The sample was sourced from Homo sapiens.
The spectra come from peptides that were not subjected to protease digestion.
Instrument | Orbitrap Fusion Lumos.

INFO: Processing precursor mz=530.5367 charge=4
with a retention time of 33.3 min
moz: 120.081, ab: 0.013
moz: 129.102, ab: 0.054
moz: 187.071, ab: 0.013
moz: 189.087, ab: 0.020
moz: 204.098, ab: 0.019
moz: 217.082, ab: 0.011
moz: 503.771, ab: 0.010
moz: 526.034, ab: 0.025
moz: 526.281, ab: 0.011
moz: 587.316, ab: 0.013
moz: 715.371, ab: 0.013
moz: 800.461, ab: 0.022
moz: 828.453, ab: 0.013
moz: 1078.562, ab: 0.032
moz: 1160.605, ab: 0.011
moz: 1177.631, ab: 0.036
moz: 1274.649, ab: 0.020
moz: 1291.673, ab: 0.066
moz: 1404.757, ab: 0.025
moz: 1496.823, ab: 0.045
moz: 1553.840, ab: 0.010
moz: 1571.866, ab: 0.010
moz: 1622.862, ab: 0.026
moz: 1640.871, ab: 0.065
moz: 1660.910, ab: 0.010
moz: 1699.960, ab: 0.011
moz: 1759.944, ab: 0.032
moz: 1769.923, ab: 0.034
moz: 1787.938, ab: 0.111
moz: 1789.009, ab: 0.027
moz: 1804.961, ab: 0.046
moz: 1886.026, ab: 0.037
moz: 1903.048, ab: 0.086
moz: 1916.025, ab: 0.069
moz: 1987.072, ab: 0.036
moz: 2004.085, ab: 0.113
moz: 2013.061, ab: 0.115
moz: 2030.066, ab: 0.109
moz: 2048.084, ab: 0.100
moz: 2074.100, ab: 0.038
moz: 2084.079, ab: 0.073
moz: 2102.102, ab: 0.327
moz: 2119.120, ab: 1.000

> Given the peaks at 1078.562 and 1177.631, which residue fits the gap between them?
Gap 99.069: valine (V), residue mass 99.068.

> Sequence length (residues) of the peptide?
The peptide is 19 residues long.

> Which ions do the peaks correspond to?
| m/z | ion |
|---|---|
| 204.098 | y2 |
| 1078.562 | y10 |
| 1177.631 | y11 |
| 1291.673 | y12 |
| 1404.757 | y13 |
| 1660.910 | y15 |
| 1789.009 | y16 |
| 1903.048 | y17 |
| 2004.085 | y18 |
| 217.082 | b2 |
| 587.316 | b5 |
| 715.371 | b6 |
| 828.453 | b7 |
| 1496.823 | b13 |
| 1553.840 | b14 |
| 1640.871 | b15 |
| 1787.938 | b16 |
| 1916.025 | b17 |
| 2030.066 | b18 |
| 187.071 | y2-NH3 |
| 1160.605 | y11-NH3 |
| 1274.649 | y12-NH3 |
| 1886.026 | y17-NH3 |
| 1987.072 | y18-NH3 |
| 1622.862 | b15-H2O |
| 1769.923 | b16-H2O |
| 2013.061 | b18-NH3 |
| 189.087 | a2 |
| 800.461 | a7 |
| 1759.944 | a16 |
| 526.034 | p-H2O++++ |
| 526.281 | p-NH3++++ |
| 2119.120 | p |
| 120.081 | imm. F |

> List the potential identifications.
- DTNKKQINVARLDGSFKNA: 0.99

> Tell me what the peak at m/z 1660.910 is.
Peak at m/z 1660.910, assigned y15: the last 15 residues (KQINVARLDGSFKNA), charge 1+.

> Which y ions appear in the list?
y2, y10, y11, y12, y13, y15, y16, y17 and y18.